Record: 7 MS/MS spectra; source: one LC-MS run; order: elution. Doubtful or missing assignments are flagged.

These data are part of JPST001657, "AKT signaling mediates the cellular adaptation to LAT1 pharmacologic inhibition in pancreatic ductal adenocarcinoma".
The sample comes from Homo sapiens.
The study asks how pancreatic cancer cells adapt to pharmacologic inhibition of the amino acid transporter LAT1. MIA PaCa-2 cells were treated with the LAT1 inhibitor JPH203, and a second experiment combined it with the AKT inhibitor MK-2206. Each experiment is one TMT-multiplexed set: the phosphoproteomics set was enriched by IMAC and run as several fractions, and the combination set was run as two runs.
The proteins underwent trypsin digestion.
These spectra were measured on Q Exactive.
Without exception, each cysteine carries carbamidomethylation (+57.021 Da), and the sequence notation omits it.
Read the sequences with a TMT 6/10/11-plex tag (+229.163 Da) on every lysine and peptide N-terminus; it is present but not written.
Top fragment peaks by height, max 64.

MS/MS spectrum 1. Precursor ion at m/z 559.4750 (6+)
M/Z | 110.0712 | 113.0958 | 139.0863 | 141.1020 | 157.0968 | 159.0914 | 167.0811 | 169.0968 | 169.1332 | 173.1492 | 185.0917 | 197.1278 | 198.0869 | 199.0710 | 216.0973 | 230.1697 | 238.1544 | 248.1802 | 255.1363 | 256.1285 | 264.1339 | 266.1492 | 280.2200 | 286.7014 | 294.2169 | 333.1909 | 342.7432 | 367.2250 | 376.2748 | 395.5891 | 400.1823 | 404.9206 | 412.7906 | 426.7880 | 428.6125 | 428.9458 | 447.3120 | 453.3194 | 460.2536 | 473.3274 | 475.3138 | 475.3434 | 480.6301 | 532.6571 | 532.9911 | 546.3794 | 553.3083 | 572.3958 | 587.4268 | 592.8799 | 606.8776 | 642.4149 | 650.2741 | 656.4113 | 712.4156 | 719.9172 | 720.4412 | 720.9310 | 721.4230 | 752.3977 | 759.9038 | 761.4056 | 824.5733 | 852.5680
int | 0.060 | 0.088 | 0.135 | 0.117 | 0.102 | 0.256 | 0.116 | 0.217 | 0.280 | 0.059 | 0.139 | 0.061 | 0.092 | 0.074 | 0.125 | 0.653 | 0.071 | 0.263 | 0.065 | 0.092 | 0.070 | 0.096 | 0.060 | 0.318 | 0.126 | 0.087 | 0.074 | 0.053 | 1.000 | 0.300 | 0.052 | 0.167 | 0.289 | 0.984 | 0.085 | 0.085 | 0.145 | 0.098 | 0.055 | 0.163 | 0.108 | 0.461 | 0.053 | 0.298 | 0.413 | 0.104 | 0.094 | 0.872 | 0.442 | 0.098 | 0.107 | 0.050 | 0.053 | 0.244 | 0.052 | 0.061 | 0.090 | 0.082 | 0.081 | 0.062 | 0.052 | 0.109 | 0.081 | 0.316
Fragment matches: internal PA-CO at 141.1020; internal SP-CO at 157.0968; Imm-W at 159.0914; internal SP-H2O at 167.0811; internal PA at 169.0968; internal PV-CO at 169.1332; internal SP at 185.0917; internal PV at 197.1278; internal QS-H2O at 198.0869; internal QS at 216.0973; tag ion at 230.1697; internal SPA at 256.1285; internal PPA at 266.1492; y3^2 at 286.7014; b1^2 at 294.2169; b2^2 at 342.7432; y1 at 376.2748; internal SQSP at 400.1823; b4^2 at 426.7880; internal PPAPP at 460.2536; b5^2 at 475.3138; y2 at 475.3434; y3 at 572.3958; b1 at 587.4268; b8-H3PO4^2 at 606.8776; b9-H3PO4^2 at 656.4113; b10-H3PO4^2 at 720.4412; a4 at 824.5733; b4 at 852.5680
Proposed sequence: KPPAPPS[Phospho]PVQSQSPSTNWSPAVPVK selected as M+1
Certainty: 85%
Intensity explained: 65%
Cleavages seen: 7 of 24

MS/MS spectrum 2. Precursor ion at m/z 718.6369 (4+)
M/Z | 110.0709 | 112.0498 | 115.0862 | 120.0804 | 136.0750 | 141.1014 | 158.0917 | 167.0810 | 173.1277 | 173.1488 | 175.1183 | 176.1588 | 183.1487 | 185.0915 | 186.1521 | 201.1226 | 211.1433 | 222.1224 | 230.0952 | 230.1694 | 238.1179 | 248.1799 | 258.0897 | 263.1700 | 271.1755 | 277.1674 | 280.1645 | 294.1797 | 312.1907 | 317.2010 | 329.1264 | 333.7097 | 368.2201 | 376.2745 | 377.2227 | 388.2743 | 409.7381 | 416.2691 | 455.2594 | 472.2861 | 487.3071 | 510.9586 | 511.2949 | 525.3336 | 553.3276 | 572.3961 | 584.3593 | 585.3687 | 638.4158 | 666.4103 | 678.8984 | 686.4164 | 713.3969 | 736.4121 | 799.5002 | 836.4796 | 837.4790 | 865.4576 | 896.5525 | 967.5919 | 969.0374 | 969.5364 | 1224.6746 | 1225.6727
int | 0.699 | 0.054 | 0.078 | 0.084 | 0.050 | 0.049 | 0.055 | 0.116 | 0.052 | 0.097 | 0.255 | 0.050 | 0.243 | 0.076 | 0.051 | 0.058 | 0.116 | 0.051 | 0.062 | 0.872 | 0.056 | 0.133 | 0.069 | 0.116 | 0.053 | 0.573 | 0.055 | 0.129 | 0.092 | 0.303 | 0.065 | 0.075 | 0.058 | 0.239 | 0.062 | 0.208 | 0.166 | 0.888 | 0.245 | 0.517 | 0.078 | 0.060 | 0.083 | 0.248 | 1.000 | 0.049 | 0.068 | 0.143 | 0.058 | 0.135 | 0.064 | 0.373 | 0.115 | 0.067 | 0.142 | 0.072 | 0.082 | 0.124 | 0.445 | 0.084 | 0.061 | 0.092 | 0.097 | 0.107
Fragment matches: Imm-H at 110.0709; y1-NH3 at 158.0917; internal PS-H2O at 167.0810; internal IS-CO at 173.1277; y1 at 175.1183; internal PL-CO at 183.1487; internal PS at 185.0915; internal IS at 201.1226; internal PL at 211.1433; internal PC-CO at 230.0952; tag ion at 230.1694; internal PC at 258.0897; y2-NH3 at 271.1755; b3^2 at 277.1674; internal PLT-H2O at 294.1797; internal PLT at 312.1907; b1 at 317.2010; internal PCA at 329.1264; b4^2 at 333.7097; b5-H2O^2 at 368.2201; b5^2 at 377.2227; a2 at 388.2743; b2 at 416.2691; y4-NH3 at 455.2594; y4 at 472.2861; internal EK at 487.3071; a3 at 525.3336; b3 at 553.3276; internal PEK at 584.3593; y5 at 585.3687; a4 at 638.4158; b4 at 666.4103; y6 at 686.4164; internal PEKE at 713.3969; y7 at 799.5002; b6-H3PO4 at 836.4796; b6-H3PO4 13C at 837.4790; y8 at 896.5525; y9 at 967.5919; y15^2 at 969.0374; y15^2 13C at 969.5364; y11 at 1224.6746; y11 13C at 1225.6727
Proposed sequence: SVHIST[Phospho]PEKEPCAPLTIPSIR selected as M+1
Certainty: 70%
Alternatives: SVHIS[Phospho]TPEKEPCAPLTIPSIR selected as M+1 (confidence 25%)
Localization is not certain.

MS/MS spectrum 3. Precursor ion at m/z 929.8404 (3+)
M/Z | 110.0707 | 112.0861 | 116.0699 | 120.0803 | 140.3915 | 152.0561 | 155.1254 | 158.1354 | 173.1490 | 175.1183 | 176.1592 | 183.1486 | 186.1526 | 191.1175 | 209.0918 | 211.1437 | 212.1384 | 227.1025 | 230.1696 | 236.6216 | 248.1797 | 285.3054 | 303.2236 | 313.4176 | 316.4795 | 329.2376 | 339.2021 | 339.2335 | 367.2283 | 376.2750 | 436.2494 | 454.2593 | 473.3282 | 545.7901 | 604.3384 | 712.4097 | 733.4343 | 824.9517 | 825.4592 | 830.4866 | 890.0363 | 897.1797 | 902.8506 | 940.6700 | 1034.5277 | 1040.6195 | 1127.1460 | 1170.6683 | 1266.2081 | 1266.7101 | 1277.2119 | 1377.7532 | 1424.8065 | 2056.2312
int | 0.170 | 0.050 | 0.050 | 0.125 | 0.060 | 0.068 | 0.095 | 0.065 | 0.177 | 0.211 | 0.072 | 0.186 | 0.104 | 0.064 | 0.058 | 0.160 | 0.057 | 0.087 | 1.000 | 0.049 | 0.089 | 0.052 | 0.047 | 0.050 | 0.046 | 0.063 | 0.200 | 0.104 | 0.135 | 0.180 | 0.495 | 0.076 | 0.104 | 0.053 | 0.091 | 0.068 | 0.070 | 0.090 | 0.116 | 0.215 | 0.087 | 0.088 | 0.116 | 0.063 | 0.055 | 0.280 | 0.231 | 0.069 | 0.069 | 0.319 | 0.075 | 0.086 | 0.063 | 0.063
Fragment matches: Imm-H at 110.0707; Imm-R-NH3 at 112.0861; Imm-F at 120.0803; y1 at 175.1183; tag ion at 230.1696; internal PIQ at 339.2021; a1 at 339.2335; b1 at 367.2283; b2-H3PO4 at 436.2494; b4-H3PO4 at 604.3384; y6 at 733.4343; b13-H3PO4^2 at 824.9517; b13-H3PO4^2 13C at 825.4592; y7 at 830.4866; y9 at 1040.6195; y20^2 at 1127.1460; y11 at 1266.7101; y12-NH3 at 1377.7532
Proposed sequence: HS[Phospho]PAPRPLVQQPEPLPIQVAFR selected as M+1
Certainty: 90%
Intensity explained: 58%
Cleavages seen: 7 of 21

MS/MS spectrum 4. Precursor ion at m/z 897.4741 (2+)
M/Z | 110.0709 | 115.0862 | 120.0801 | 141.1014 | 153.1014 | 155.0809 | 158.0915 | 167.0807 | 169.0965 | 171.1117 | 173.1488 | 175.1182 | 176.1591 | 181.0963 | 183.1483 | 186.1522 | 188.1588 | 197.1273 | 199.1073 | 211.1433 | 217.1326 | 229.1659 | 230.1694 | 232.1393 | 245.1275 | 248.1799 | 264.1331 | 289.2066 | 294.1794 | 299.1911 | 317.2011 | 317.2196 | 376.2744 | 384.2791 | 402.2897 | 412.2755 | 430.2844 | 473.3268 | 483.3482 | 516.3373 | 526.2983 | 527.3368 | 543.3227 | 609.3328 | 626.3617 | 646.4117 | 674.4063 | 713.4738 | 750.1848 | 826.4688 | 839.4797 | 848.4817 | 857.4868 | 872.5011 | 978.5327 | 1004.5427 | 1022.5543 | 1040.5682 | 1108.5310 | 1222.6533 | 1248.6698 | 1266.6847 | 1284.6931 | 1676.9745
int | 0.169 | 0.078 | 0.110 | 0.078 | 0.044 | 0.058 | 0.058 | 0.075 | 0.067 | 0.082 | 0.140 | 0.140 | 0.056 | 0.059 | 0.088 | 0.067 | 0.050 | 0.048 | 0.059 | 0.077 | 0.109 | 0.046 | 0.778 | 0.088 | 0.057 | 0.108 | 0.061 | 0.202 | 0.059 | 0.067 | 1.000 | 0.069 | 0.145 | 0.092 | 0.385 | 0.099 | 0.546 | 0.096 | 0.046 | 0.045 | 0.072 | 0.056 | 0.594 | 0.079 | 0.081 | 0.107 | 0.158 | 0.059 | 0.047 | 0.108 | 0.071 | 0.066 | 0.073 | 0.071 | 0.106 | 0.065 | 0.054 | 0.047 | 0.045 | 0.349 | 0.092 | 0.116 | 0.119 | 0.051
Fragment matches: Imm-F at 120.0801; y1-NH3 at 158.0915; internal PT-CO at 171.1117; y1 at 175.1182; internal PT-H2O at 181.0963; internal IP-CO at 183.1483; internal PT at 199.1073; internal IP at 211.1433; internal PF-CO at 217.1326; tag ion at 230.1694; y2 at 232.1393; internal PF at 245.1275; a1 at 289.2066; b1 at 317.2011; a2 at 402.2897; b2-H2O at 412.2755; b2 at 430.2844; y5-NH3 at 526.2983; b3 at 527.3368; y5 at 543.3227; y6-H3PO4 at 626.3617; a4 at 646.4117; b4 at 674.4063; p-H3PO4^2 at 848.4817; b6 at 872.5011; y10-H3PO4 at 1022.5543; y12-H3PO4 at 1266.6847
Proposed sequence: SIPFPTPTT[Phospho]PLTGR
Certainty: 95%
Mass error: +0.5 ppm
Intensity explained: 63%
Cleavages seen: 8 of 13

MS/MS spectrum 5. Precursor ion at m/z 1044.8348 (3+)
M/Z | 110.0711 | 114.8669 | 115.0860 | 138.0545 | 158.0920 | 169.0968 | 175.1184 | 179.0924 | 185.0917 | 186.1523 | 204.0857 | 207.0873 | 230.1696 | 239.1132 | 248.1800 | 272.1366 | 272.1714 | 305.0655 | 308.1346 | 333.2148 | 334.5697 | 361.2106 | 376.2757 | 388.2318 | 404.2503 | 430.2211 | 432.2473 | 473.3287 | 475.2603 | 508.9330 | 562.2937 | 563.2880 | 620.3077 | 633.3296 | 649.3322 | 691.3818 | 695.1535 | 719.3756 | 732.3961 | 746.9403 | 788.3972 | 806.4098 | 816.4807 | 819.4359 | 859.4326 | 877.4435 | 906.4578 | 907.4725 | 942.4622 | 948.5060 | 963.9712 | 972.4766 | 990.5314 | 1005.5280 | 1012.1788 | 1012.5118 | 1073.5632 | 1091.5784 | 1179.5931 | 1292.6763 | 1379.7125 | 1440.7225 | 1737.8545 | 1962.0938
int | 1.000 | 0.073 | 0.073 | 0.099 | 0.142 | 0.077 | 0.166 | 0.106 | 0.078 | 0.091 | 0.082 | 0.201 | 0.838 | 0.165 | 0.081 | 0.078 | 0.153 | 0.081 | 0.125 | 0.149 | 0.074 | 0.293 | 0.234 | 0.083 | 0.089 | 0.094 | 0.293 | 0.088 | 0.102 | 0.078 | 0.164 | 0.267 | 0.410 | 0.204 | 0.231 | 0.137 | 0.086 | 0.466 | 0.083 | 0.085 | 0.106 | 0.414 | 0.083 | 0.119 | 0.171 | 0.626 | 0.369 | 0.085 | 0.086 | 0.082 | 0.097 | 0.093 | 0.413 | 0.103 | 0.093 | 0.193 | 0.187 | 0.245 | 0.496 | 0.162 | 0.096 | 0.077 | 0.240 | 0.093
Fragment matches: Imm-H at 110.0711; y1-NH3 at 158.0920; y1 at 175.1184; internal PS at 185.0917; tag ion at 230.1696; internal TH at 239.1132; y3-NH3 at 272.1366; internal HS[Phospho] at 305.0655; a1 at 333.2148; b1 at 361.2106; y4 at 388.2318; a2 at 404.2503; b2 at 432.2473; y5 at 475.2603; y6 at 562.2937; b3 at 563.2880; b4 at 620.3077; y7 at 633.3296; b11-H3PO4^2 at 649.3322; a5 at 691.3818; b5 at 719.3756; y8 at 732.3961; b6-H2O at 788.3972; b6 at 806.4098; y9 at 819.4359; b7-H2O at 859.4326; b7 at 877.4435; y10 at 906.4578; y21-H3PO4^2 at 972.4766; b8 at 990.5314; y11 at 1005.5280; p-H3PO4^3 at 1012.1788; p-H3PO4^3 13C at 1012.5118; b9-H2O at 1073.5632; b9 at 1091.5784; y13 at 1179.5931; y14 at 1292.6763; y15 at 1379.7125; y19 at 1737.8545
Proposed sequence: MAMGVSALTHS[Phospho]PSSSSISSVSSVASSVGGR
Certainty: 99%
Mass error: -0.2 ppm
Intensity explained: 79%
Cleavages seen: 22 of 29

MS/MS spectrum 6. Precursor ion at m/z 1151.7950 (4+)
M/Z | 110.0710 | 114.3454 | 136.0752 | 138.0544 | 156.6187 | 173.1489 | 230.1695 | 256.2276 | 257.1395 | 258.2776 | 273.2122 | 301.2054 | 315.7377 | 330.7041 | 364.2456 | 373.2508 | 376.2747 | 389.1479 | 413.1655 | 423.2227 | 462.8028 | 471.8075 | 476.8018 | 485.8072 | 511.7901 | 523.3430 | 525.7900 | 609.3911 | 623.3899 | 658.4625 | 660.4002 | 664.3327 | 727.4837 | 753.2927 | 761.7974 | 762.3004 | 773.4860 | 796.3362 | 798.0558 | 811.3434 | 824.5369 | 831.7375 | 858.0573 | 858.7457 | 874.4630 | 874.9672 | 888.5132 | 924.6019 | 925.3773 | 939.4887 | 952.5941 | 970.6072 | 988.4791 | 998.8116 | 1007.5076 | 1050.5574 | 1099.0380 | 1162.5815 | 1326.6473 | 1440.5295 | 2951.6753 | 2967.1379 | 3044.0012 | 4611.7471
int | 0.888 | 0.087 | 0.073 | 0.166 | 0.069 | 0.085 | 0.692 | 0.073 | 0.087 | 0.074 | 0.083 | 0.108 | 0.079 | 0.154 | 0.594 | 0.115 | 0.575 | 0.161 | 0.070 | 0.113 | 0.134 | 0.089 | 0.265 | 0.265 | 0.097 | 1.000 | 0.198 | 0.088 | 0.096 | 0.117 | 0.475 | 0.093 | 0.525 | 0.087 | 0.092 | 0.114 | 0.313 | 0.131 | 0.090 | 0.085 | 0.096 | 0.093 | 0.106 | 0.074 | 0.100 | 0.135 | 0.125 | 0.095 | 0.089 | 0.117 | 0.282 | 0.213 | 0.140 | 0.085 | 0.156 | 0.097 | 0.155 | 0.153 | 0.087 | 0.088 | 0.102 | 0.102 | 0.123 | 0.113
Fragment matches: Imm-H at 110.0710; Imm-Y at 136.0752; tag ion at 230.1695; a1 at 273.2122; b1 at 301.2054; y3^2 at 330.7041; b3-H3PO4^2 at 364.2456; y1 at 376.2747; internal CLD at 389.1479; internal PPVE at 423.2227; b5-H3PO4^2 at 476.8018; y2 at 523.3430; b5^2 at 525.7900; b8-H3PO4^2 at 623.3899; b2 at 658.4625; y3 at 660.4002; b3-H3PO4 at 727.4837; y4 at 773.4860; b4-H3PO4 at 824.5369; b12-H3PO4^2 at 874.4630; b12-H3PO4^2 13C at 874.9672; y5 at 888.5132; b5-H3PO4 at 952.5941; b14-H3PO4^2 at 1007.5076; y7 at 1162.5815
Proposed sequence: AKS[Phospho]PQPPVEEEDEHFDDTVVCLDTYNCDLHFK selected as M+2
Certainty: 90%
Intensity explained: 64%
Cleavages seen: 9 of 31

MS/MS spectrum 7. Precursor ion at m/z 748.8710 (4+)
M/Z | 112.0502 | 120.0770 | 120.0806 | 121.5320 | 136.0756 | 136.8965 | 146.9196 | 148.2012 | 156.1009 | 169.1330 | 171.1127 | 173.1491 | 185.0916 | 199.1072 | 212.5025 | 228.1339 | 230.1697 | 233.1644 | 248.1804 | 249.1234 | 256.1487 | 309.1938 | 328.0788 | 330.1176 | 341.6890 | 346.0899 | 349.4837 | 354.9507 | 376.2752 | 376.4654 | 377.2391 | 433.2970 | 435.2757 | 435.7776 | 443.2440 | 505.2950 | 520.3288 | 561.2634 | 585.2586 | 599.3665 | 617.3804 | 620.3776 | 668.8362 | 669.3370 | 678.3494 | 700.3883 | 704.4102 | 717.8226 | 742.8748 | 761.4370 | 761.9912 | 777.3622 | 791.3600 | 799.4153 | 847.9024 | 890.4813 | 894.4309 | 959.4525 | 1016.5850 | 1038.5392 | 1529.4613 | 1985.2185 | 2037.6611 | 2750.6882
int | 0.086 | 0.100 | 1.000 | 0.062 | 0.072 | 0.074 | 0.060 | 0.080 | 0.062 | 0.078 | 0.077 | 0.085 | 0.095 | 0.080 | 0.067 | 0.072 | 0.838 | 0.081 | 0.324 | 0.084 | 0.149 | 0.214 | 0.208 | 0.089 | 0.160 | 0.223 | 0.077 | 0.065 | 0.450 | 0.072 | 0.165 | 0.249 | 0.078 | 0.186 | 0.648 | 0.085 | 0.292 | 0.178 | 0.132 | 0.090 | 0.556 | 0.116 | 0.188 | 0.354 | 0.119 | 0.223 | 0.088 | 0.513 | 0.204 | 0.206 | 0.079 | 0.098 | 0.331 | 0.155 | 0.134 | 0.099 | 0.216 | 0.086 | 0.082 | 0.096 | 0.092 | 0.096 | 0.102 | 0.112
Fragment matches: Imm-F at 120.0806; internal PT-CO at 171.1127; internal SP at 185.0916; internal PT at 199.1072; tag ion at 230.1697; y4^2 at 309.1938; y1 at 376.2752; y2 at 433.2970; b3-H3PO4 at 443.2440; y3 at 520.3288; b8^2 at 561.2634; y4-H2O at 599.3665; y4 at 617.3804; b11-H3PO4^2 at 668.8362; b11-H3PO4^2 13C at 669.3370; y5 at 704.4102; b11^2 at 717.8226; y6 at 761.4370; b12^2 at 791.3600; b13^2 at 847.9024; y7 at 890.4813
Proposed sequence: SGS[Phospho]PRPTEPTDFLM[Oxidation]LFEGSPSGK selected as M+1
Certainty: 90%
Alternatives: S[Phospho]GSPRPTEPTDFLM[Oxidation]LFEGSPSGK selected as M+1 (confidence 10%)
Localization is not certain.
Intensity explained: 57%
Cleavages seen: 11 of 22